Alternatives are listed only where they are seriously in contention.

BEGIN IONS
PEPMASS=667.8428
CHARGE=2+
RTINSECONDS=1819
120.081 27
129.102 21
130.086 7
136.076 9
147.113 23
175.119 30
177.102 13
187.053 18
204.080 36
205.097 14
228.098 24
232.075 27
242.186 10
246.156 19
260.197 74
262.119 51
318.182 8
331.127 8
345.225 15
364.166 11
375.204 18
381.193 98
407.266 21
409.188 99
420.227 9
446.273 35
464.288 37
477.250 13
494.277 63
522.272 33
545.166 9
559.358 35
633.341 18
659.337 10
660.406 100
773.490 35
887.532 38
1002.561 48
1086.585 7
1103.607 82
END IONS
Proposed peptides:
1. GC[+71.0371]TDNLTLTVAR: medium, 75%
Neutral mass: 1333.671 Da
What each peak is:
| m/z | ion |
|---|---|
| 175.119 | y1 |
| 204.080 | a2 |
| 232.075 | b2 |
| 246.156 | y2 |
| 331.127 | int TDN |
| 345.225 | y3 |
| 446.273 | y4 |
| 545.166 | b5-NH3 |
| 559.358 | y5 |
| 660.406 | y6 |
| 773.490 | y7 |
| 887.532 | y8 |
| 1002.561 | y9 |
| 1086.585 | y10-NH3 |
| 1103.607 | y10 |

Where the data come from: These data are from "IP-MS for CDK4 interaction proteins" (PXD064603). Sampled organism(s): Homo sapiens. Sample details: strain: HEK-293T; material: cells; genotype: Flag empty vector; treatment: anti-Flag immunoprecipitation; time: 48 h after transfection; extract: Flag M2-agarose pull-down, SDS-PAGE. The peptides come from proteins digested with trypsin. MS instrument: Orbitrap Fusion Lumos | fragmentation: HCD.